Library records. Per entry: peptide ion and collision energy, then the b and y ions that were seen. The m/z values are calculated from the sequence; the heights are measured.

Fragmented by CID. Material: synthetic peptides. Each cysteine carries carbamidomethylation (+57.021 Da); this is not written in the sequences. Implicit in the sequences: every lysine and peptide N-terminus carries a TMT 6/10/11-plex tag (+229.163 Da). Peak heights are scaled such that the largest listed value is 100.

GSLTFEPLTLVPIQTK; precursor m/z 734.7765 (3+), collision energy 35
376.276[12] "y1"
408.263[23] "y5++"
457.797[6] "y6++"
477.323[8] "y2"
564.863[1] "y8++"
588.355[11] "b4"
605.382[7] "y3"
621.405[4] "y9++"
669.932[5] "y10++"
718.466[3] "y4"
815.519[100] "y5"
858.511[1] "y13++"
864.466[7] "b6"
914.587[20] "y6"
1027.671[1] "y7"
1074.603[2] "b8"
1175.651[1] "b9"
1288.735[3] "b10"
1387.803[14] "b11"

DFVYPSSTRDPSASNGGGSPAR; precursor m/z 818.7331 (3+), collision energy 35
301.156[2] "y7++"
343.209[3] "y3"
345.197[7] "b1"
437.212[1] "y10++"
487.262[2] "y5"
492.266[6] "b2"
544.284[4] "y6"
591.334[14] "b3"
601.305[4] "y7"
641.835[5] "b9++"
699.349[62] "b10++"
715.348[4] "y8"
754.397[100] "b4"
758.859[3] "y16++"
791.391[7] "b12++"
802.380[13] "y9"
851.450[13] "b5"
870.426[6] "b14++"
873.417[4] "y10"
927.447[4] "b15++"
932.433[8] "y19++"
938.482[2] "b6"
955.958[6] "b16++"
960.449[1] "y11"
981.967[6] "y20++"
984.468[2] "b17++"
1012.979[2] "b18++"
1025.514[2] "b7"
1055.501[24] "y21++"
1056.495[14] "b19++"
1057.502[51] "y12"
1105.022[7] "b20++"
1126.562[4] "b8"
1140.540[8] "b21++"
1172.529[3] "y13"
1397.690[2] "b10"

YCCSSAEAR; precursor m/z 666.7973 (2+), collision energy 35
246.156[54] "y2"
267.138[1] "y5++"
375.199[2] "y3"
393.234[9] "b1"
446.236[4] "y4"
470.684[10] "y8++"
533.268[7] "y5"
553.264[13] "b2"
620.300[11] "y6"
713.295[2] "b3"
780.331[7] "y7"
800.327[10] "b4"
887.359[17] "b5"
940.361[17] "y8"
958.396[16] "b6"
1087.439[100] "b7"
1158.476[19] "b8"

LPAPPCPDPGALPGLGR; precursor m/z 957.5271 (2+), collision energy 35
343.254[7] "b1"
440.307[1] "b2"
499.299[4] "y5"
511.344[9] "b3"
612.383[1] "y6"
702.359[27] "y14++"
786.404[4] "y16++"
837.494[100] "y9"
865.480[2] "b6"
1049.574[2] "y11"
1077.560[64] "b8"
1302.671[1] "b11"
1306.657[2] "y13"
1403.710[9] "y14"
1415.755[3] "b12"
1571.800[17] "y16"

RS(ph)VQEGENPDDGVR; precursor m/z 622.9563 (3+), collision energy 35
175.119[1] "y1"
193.639[5] "b1++"
223.622[2] "y4++"
277.138[27] "b2++"
326.673[3] "b3++"
329.661[8] "y6++"
331.209[94] "y3"
386.271[6] "b1"
390.702[45] "b4++"
446.236[68] "y4"
455.223[97] "b5++"
479.715[1] "y9++"
483.734[16] "b6++"
544.236[5] "y10++"
548.255[35] "b7++"
553.270[4] "b2"
561.263[9] "y5"
605.277[83] "b8++"
608.265[4] "y11++"
652.338[2] "b3"
653.803[10] "b9++"
657.800[6] "y12++"
658.315[74] "y6"
711.317[91] "b10++"
768.830[100] "b11++"
772.358[35] "y7"
780.397[5] "b4"
797.341[13] "b12++"
846.875[8] "b13++"
901.401[7] "y8"
909.439[4] "b5"
958.422[46] "y9"
966.461[2] "b6"
1087.465[16] "y10"
1095.503[3] "b7"
1209.546[1] "b8"
1215.524[3] "y11"
1314.592[5] "y12"

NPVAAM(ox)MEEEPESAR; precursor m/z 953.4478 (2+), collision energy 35
333.188[16] "y3"
344.213[58] "b1"
441.266[13] "b2"
473.709[3] "y8++"
539.229[3] "y9++"
540.334[31] "b3"
559.283[100] "y5"
611.371[45] "b4"
612.747[11] "y10++"
648.266[1] "y11++"
682.409[45] "b5"
683.784[9] "y12++"
688.326[49] "y6"
781.845[20] "y14++"
817.369[36] "y7"
829.444[12] "b6"
960.484[3] "b7"
1077.452[25] "y9"
1089.527[20] "b8"
1218.570[23] "b9"
1224.487[16] "y10"
1295.524[22] "y11"
1347.612[48] "b10"
1366.561[20] "y12"
1465.630[3] "y13"
1562.682[56] "y14"
1573.708[9] "b12"
1660.740[3] "b13"
1731.777[6] "b14"

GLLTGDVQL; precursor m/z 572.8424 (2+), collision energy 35
260.160[33] "y2"
359.229[5] "y3"
400.276[8] "b2"
513.360[30] "b3"
531.277[5] "y5"
614.407[18] "b4"
632.325[12] "y6"
671.429[5] "b5"
745.409[3] "y7"
786.456[73] "b6"
885.524[100] "b7"
1013.583[10] "b8"

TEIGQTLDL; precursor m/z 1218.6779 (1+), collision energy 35
460.260[13] "b2"
573.345[13] "b3"
630.366[7] "b4"
758.425[22] "b5"
759.425[2] "y7"
859.472[22] "b6"
972.556[23] "b7"
1087.583[100] "b8"

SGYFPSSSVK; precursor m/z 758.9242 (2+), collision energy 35
317.202[8] "b1"
374.224[10] "b2"
376.276[46] "y1"
475.344[10] "y2"
490.784[1] "y7++"
537.287[45] "b3"
562.376[9] "y3"
572.316[2] "y8++"
649.408[8] "y4"
684.355[70] "b4"
736.440[15] "y5"
781.408[3] "b5"
833.493[100] "y6"
868.440[9] "b6"
955.472[4] "b7"
980.561[31] "y7"
1042.504[8] "b8"
1141.573[16] "b9"
1143.625[12] "y8"
1200.646[9] "y9"

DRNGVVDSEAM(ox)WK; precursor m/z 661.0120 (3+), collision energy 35
345.197[4] "b1"
376.276[11] "y1"
435.753[4] "b6++"
493.267[100] "b7++"
562.355[19] "y2"
601.304[26] "b9++"
636.823[26] "b10++"
709.390[7] "y3"
710.340[15] "b11++"
780.428[7] "y4"
803.380[4] "b12++"
818.919[7] "y12++"
996.502[19] "y6"

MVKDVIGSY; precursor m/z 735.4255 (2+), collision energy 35
269.113[1] "y2"
361.211[6] "b1"
460.279[4] "b2"
466.786[100] "b4++"
516.320[74] "b5++"
538.287[2] "y5"
555.324[5] "y8++"
572.862[50] "b6++"
601.373[23] "b7++"
644.889[22] "b8++"
817.537[2] "b3"
932.564[7] "b4"
1010.572[7] "y7"
1031.632[6] "b5"
1109.640[7] "y8"
1144.716[2] "b6"

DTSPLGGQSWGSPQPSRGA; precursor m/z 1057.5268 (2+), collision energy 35
345.197[34] "b1"
390.210[1] "y4"
428.717[3] "y9++"
446.245[24] "b2"
487.262[37] "y5"
533.277[50] "b3"
615.321[3] "y6"
630.330[7] "b4"
712.374[74] "y7"
742.866[2] "y15++"
743.414[38] "b5"
791.392[5] "y16++"
799.406[29] "y8"
800.435[32] "b6"
834.908[2] "y17++"
856.427[63] "y9"
857.457[40] "b7"
984.492[56] "b17++"
985.515[51] "b8"
1013.003[21] "b18++"
1042.506[34] "y10"
1072.547[21] "b9"
1129.538[48] "y11"
1257.597[16] "y12"
1258.627[32] "b10"
1314.619[34] "y13"
1315.648[42] "b11"
1371.640[72] "y14"
1402.680[52] "b12"
1484.724[9] "y15"
1499.733[2] "b13"
1581.777[100] "y16"
1627.791[39] "b14"
1668.809[28] "y17"
1769.857[49] "y18"
1811.876[2] "b16"

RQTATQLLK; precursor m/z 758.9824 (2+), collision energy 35
343.711[33] "b4++"
376.276[100] "y1"
386.271[32] "b1"
416.279[2] "y5++"
451.797[3] "y6++"
458.264[13] "b6++"
489.360[47] "y2"
502.321[2] "y7++"
514.330[26] "b2"
514.806[8] "b7++"
566.350[3] "y8++"
571.348[30] "b8++"
602.444[38] "y3"
615.378[11] "b3"
686.415[12] "b4"
730.502[43] "y4"
787.462[12] "b5"
831.550[25] "y5"
902.587[21] "y6"
915.521[20] "b6"
1003.635[24] "y7"
1028.605[28] "b7"
1131.693[48] "y8"
1141.689[74] "b8"

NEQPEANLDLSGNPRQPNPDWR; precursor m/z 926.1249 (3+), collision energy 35
344.213[3] "b1"
361.198[25] "y2"
473.256[4] "b2"
573.278[2] "y4"
583.297[1] "y9++"
601.314[7] "b3"
768.887[17] "y13++"
784.374[2] "y6"
827.410[4] "b5"
898.447[2] "b6"
975.482[4] "y17++"
997.000[1] "b16++"
1012.490[1] "b7"
1088.530[7] "y19++"
1102.548[5] "b18++"
1152.559[3] "y20++"
1208.588[100] "b20++"
1217.081[2] "y21++"
1240.601[11] "b9"
1301.628[3] "b21++"
1611.781[2] "b13"